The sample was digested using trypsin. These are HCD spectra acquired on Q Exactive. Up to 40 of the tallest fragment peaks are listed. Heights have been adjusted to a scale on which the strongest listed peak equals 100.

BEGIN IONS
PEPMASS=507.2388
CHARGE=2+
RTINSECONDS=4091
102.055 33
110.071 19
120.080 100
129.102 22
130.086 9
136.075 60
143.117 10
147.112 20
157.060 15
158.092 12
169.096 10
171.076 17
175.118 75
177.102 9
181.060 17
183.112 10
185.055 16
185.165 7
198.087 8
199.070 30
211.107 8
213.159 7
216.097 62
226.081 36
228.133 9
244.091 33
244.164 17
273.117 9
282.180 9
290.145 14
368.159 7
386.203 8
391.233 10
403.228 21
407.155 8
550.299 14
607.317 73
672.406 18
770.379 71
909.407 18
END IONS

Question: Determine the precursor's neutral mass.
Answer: First m/z − 1.00728, then × 2: 1012.463 Da.

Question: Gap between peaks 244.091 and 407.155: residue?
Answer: The distance between the peaks is 163.064, which fits the residue mass of tyrosine (Y), 163.063.

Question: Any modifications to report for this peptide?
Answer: No, nothing to report.

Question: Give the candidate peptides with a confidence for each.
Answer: NEYGFLDR [0.99]

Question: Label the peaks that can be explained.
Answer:
mz,ion
175.118,y(1)
290.145,y(2)
403.228,y(3)
550.299,y(4)
607.317,y(5)
770.379,y(6)
244.091,b(2)
407.155,b(3)
158.092,y(1)-NH3
273.117,y(2)-NH3
386.203,y(3)-NH3
226.081,b(2)-H2O
216.097,a(2)
368.159,internal-YGF
102.055,Imm-E
120.080,Imm-F
136.075,Imm-Y